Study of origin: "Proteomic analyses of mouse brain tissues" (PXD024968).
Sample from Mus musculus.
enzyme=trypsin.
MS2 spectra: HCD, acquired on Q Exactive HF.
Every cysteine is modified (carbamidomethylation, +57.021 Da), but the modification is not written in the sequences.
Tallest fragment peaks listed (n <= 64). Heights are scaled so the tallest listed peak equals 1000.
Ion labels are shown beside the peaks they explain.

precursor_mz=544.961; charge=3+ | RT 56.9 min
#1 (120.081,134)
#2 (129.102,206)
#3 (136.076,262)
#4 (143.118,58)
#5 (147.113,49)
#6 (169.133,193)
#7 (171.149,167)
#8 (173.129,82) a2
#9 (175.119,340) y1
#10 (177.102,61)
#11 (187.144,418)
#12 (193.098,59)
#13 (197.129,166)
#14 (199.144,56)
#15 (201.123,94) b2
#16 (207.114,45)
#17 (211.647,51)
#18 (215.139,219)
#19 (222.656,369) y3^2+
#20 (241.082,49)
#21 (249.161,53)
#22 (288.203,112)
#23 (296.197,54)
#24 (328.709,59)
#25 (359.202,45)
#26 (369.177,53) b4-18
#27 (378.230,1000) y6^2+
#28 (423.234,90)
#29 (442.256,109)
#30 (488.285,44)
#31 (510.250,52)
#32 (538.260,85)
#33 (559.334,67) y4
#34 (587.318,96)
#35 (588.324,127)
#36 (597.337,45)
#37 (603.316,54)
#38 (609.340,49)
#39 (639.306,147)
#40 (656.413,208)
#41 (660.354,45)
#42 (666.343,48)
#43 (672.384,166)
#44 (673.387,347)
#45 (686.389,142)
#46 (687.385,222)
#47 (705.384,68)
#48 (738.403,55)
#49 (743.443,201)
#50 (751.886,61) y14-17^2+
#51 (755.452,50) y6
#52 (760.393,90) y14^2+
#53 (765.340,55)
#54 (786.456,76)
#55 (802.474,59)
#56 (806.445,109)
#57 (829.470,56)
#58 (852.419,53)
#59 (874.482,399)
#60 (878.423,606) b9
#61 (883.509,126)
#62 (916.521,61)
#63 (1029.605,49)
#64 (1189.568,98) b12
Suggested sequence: ISDAVAALDPVDLRR plus a sodium ion in place of a proton (+21.982 Da), site not determined
Confidence: 40%
Measured neutral mass: 1631.861 Da